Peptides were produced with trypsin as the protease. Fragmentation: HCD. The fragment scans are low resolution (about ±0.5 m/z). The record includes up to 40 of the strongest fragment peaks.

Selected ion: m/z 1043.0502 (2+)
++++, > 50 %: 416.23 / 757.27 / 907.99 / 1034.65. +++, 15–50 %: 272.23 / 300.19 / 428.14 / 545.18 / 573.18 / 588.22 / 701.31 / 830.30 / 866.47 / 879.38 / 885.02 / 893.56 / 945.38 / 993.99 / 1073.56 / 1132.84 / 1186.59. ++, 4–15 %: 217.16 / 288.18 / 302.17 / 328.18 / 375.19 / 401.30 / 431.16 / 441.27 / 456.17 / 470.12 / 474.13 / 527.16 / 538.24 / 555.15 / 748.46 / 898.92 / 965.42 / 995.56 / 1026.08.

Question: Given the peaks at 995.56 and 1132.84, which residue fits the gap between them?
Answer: The residue mass of histidine (H) is 137.06, which matches the gap of 137.28.

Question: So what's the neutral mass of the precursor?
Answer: M = (m/z − 1.00728) × 2 = 2084.086 Da.

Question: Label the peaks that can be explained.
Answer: 288.18: y(2) +LR, 375.19: y(3) +S, 538.24: y(4) +Y, 866.47: y(7) +SQL, 995.56: y(8) +E, 1132.84: y(9) +H, 893.56: y(15)(2+), 300.19: b(2) +WI, 428.14: b(3) +Q, 1073.56: b(9)-17, 272.23: a(2)

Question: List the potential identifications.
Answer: WIQINQGIHESQLYSLR
Confidence: high, 99%

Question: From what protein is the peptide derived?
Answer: Plipastatin synthase subunit C (ppsC, P39847), residues 2151 to 2167.